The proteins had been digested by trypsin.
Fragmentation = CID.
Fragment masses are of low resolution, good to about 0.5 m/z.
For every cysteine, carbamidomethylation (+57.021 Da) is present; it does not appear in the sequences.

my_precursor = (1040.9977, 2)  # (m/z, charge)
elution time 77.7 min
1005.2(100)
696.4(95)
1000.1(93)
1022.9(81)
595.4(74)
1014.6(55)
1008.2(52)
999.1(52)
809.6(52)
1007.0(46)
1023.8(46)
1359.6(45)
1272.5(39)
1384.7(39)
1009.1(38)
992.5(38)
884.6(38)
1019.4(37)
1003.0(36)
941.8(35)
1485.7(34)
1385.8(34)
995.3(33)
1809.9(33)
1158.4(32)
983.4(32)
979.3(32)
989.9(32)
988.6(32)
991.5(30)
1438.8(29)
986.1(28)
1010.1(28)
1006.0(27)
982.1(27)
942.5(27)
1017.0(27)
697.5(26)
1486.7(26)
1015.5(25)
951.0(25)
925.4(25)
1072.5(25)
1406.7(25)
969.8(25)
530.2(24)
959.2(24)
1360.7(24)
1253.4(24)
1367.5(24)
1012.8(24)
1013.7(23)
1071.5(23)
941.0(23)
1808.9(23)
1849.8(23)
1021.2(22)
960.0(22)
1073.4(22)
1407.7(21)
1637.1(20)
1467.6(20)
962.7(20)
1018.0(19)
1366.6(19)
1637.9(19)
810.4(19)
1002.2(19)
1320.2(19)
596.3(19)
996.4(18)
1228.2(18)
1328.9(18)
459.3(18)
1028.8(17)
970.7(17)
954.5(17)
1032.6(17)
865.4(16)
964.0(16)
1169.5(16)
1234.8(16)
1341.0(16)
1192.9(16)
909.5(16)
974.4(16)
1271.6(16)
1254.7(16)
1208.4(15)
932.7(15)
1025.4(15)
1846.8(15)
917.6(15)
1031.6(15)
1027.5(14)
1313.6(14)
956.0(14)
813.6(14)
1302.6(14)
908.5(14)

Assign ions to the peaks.
459.3 y4, 530.2 y5 +A, 988.6 y9, 1158.4 y11 +LG, 1272.5 y12 +N, 1359.6 y13 +S, 884.6 y17^2, 941.8 y18^2 +D, 991.5 y19^2 +V, 809.6 b8, 1208.4 b12, 1849.8 b18, 810.4 b8 iso1, 1360.7 y13 iso1

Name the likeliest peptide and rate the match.
VVDFGGFSNLGDDDLANIGR
Reliability: very strong

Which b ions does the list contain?
b8, b12 and b18.

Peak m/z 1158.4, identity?
The ion y11 gives the peak at m/z 1158.4; it corresponds to the last 11 residues (LGDDDLANIGR), charge 1+.